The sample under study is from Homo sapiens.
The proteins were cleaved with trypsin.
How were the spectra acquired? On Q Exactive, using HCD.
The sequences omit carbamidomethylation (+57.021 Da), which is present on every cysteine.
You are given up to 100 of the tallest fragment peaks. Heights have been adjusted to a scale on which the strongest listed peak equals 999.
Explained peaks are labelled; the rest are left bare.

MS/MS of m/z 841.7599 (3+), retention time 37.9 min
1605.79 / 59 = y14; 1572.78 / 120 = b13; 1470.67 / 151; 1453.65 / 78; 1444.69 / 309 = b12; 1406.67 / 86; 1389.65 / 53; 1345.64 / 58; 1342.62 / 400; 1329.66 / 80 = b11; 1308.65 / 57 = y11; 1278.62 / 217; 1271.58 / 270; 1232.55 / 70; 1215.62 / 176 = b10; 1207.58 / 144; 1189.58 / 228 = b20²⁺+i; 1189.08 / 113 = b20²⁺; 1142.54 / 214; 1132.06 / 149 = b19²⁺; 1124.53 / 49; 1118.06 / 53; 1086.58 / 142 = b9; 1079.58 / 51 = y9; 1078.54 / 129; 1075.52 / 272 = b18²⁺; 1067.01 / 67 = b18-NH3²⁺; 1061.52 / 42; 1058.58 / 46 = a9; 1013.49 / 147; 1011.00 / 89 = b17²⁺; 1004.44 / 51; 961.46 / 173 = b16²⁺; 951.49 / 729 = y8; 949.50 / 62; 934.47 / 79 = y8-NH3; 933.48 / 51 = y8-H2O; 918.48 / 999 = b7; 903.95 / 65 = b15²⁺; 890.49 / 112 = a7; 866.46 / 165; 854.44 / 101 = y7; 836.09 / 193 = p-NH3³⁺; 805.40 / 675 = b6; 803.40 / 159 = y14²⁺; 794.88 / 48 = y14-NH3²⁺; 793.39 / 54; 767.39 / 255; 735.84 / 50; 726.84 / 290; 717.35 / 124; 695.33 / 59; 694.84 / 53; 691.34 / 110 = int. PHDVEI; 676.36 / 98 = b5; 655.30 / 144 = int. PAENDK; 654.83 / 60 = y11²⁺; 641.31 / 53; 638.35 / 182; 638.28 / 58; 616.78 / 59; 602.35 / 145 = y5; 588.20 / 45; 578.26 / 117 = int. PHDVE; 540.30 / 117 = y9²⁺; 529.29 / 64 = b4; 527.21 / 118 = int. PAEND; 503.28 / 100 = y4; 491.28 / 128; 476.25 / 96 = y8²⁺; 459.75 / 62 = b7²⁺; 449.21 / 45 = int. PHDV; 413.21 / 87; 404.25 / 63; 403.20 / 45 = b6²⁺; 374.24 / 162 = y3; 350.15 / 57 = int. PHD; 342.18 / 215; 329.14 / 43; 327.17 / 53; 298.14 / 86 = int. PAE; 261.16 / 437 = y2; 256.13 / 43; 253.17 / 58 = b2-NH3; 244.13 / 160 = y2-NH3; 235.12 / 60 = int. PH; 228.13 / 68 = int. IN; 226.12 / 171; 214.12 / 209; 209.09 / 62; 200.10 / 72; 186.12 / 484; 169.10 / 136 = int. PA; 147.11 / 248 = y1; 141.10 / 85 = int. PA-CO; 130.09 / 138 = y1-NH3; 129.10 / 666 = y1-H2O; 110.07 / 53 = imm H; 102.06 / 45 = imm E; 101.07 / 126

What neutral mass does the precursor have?
With 1.00728 as the proton mass, (m/z − 1.00728) × 3 = 2522.258 Da.

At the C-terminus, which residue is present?
Residue: lysine (K).

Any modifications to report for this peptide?
Negative.

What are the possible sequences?
LRCVFELPAENDKPHDVEINK, probability 99%
Probable co-eluting peptide: NVQAEEM(+15.99)VEFSSGLK, charge 2, m/z 842.40; its peaks: b2 214.12, b3 342.18, y4 404.25, b4 413.21, y5 491.28, y6 638.35, y7 767.39, y8 866.46, y9 1013.49, y10 1142.54, y11 1271.58, y12 1342.62, y13 1470.67